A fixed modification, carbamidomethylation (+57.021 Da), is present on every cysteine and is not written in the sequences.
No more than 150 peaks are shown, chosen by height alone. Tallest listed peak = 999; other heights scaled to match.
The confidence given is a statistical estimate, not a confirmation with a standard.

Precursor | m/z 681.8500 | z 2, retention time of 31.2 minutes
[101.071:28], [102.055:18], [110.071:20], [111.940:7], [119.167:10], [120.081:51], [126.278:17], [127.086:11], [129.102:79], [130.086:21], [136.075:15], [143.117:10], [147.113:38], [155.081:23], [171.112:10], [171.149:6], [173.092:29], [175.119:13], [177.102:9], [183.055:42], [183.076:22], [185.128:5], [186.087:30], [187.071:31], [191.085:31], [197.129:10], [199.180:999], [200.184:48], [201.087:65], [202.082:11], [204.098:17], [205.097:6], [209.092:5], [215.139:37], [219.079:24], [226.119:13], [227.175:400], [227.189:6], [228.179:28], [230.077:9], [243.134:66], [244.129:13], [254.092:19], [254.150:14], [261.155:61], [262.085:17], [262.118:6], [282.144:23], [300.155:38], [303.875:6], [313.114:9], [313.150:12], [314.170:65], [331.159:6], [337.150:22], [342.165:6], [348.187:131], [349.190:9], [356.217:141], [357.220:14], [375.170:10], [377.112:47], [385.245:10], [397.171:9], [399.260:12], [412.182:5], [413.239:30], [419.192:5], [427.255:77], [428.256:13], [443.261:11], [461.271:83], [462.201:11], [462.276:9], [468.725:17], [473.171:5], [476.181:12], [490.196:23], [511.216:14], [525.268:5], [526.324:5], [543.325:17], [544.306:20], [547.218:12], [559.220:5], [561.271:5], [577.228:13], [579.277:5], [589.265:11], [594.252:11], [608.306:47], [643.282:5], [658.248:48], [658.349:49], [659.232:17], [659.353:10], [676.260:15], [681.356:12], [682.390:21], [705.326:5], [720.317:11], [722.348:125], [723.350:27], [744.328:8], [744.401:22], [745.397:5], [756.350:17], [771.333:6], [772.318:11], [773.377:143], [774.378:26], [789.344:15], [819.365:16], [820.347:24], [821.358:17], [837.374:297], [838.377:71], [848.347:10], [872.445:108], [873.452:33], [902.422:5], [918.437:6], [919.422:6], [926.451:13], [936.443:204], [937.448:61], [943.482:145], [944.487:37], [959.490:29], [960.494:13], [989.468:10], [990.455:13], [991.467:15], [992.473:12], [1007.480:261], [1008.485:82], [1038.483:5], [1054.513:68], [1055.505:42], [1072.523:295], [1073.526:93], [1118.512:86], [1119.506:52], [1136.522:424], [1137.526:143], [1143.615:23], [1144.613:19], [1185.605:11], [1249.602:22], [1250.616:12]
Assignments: imm(E) = 102.055, y1-H2O = 129.102, y1-NH3 = 130.086, internal AV-CO = 143.117, y1 = 147.113, internal AV = 171.112, internal EA-CO = 173.092, internal EA-H2O = 183.076, a2 = 199.180, a2 iso1 = 200.184, internal EA = 201.087, internal SN = 202.082, internal IE-CO = 215.139, b2 = 227.175, b2 iso1 = 228.179, internal DN = 230.077, internal IE = 243.134, y2-NH3 = 244.129, y2 = 261.155, internal NM[+15.9949] = 262.085, internal EAV-H2O = 282.144, internal EAV = 300.155, internal IEA = 314.170, y3-NH3 = 331.159, y3 = 348.187, y3 iso1 = 349.190, b3 = 356.217, b3 iso1 = 357.220, internal NM[+15.9949]L = 375.170, internal DNM[+15.9949] = 377.112, a4 = 399.260, internal IEAV = 413.239, y7++ = 419.192, b4 = 427.255, b4 iso1 = 428.256, y4-H2O = 443.261, y4 = 461.271, internal NM[+15.9949]LS = 462.201, y4 iso1 = 462.276, y8++ = 468.725, internal VDNM[+15.9949] = 476.181, internal DNM[+15.9949]L = 490.196, b5 = 526.324, y5-CH4SO = 544.306, y5 = 608.306, y6-CH4SO = 658.349, y6-CH4SO iso1 = 659.353, y6-NH3 = 705.326, y6 = 722.348, y6 iso1 = 723.350, y7-CH4SO = 773.377, y7-CH4SO iso1 = 774.378, y7-H2O = 819.365, y7-NH3 = 820.347, y7 = 837.374, y7 iso1 = 838.377, y8-CH4SO = 872.445, y8-CH4SO iso1 = 873.452, b8 = 902.422, y8-H2O = 918.437, y8-NH3 = 919.422, y8 = 936.443, y8 iso1 = 937.448, y9-CH4SO = 943.482, y9-CH4SO iso1 = 944.487, y9-H2O = 989.468, y9-NH3 = 990.455, y9-NH3 iso1 = 991.467, y9-NH3 iso2 = 992.473, y9 = 1007.480, y9 iso1 = 1008.485, y10-CH4SO = 1072.523, y10-CH4SO iso1 = 1073.526, y10-H2O = 1118.512, y10-H2O iso1 = 1119.506, y10 = 1136.522, y10 iso1 = 1137.526, y11-CH4SO = 1185.605, y11 = 1249.602, y11 iso1 = 1250.616
Ranking:
1. LIEAVDNM[+15.9949]LSNK: confident, 99%
Chemical formula: C57H99N15O21S | Calculated mass: 1361.6861 Da | Precursor error: -0.5 ppm | Share of listed intensity explained: 84% | Cleavages seen: 11 of 11 | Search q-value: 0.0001 | Protein's organism: Homo sapiens | Measured neutral mass: 1361.685 Da

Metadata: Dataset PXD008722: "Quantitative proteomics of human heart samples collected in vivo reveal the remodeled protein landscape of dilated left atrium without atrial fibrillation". organism=Homo sapiens. Proteolytic enzyme: trypsin. Recorded with HCD fragmentation (instrument: Q Exactive).